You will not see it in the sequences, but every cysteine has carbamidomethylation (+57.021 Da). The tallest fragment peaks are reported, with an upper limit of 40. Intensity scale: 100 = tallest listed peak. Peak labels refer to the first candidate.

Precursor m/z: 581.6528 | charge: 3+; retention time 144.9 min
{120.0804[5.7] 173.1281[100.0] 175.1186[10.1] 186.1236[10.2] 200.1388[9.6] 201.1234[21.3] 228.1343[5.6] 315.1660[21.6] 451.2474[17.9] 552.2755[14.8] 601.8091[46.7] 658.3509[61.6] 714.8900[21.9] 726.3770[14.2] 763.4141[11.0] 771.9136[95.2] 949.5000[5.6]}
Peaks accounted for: 175.1186 (y1+), 451.2474 (y7++), 552.2755 (y9++), 601.8091 (y10++), 658.3509 (y11++), 714.8900 (y12++), 771.9136 (y13++), 201.1234 (b2+), 315.1660 (b3+), 173.1281 (a2+), 200.1388 (IN-CO internal), 228.1343 (IN internal)
Leading candidate: SINLLVSDEELAQRR (secure)
Modifications: none | Formula: C73H127N23O26 | Calculated mass: 1741.9323 Da | Precursor error: +2.5 ppm | Share of listed intensity explained: 90% | Bond coverage: 7 of 14 | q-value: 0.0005 | Protein: Dihydroxy-acid dehydratase (ilvD, Q88CQ2) | Taxon: Pseudomonas putida | Residues the ladder does not order: S1-I2, S7-D8, E9-R14

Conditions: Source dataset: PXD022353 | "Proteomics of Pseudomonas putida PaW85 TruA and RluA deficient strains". Species sampled: Pseudomonas putida KT2440. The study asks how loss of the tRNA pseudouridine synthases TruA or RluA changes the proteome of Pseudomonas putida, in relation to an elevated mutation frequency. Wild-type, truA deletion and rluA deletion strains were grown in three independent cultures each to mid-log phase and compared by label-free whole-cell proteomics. Cells grown in M9 glucose + casamino acids to mid-log (OD580 ~1.0); whole-cell proteome trypsin digested; label-free LC-MS/MS on Agilent 1200 nanoLC with LTQ Orbitrap XL; MaxQuant/Perseus quantification. The sample: strain: PaW85 (KT2440 isogenic); material: whole cells; genotype: wild type; medium: M9 glucose + casamino acids; time: mid-log phase. The protease used was trypsin. For these measurements the instrument was LTQ Orbitrap XL.